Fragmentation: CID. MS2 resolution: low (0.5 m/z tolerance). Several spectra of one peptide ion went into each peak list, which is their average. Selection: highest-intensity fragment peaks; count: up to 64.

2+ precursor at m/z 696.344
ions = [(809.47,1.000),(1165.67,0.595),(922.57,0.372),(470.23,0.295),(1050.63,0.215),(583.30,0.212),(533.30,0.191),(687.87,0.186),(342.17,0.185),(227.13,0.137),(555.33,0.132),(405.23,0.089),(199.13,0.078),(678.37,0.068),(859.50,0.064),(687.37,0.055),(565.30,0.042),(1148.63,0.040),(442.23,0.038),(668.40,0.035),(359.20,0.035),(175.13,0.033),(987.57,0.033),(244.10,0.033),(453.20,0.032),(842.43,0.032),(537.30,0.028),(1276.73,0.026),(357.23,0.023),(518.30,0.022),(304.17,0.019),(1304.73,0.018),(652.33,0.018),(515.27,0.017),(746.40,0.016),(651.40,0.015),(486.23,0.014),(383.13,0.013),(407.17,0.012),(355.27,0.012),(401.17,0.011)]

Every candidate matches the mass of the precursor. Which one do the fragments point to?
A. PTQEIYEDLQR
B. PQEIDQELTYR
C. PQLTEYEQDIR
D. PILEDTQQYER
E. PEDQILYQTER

The peptide is PEDQILYQTER (E).

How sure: confident, 99%
Peak identities: 175.13 y1 | 304.17 y2 | 405.23 y3 | 533.30 y4 | 809.47 y6 | 922.57 y7 | 1050.63 y8 | 1165.67 y9 | 227.13 b2 | 342.17 b3 | 470.23 b4 | 583.30 b5 | 859.50 b7 | 987.57 b8 | 515.27 y4-H2O | 1148.63 y9-NH3 | 1276.73 y10-H2O | 453.20 b4-NH3 | 565.30 b5-H2O | 842.43 b7-NH3 | 199.13 a2 | 442.23 a4 | 555.33 a5 | 668.40 a6 | 687.37 p-H2O++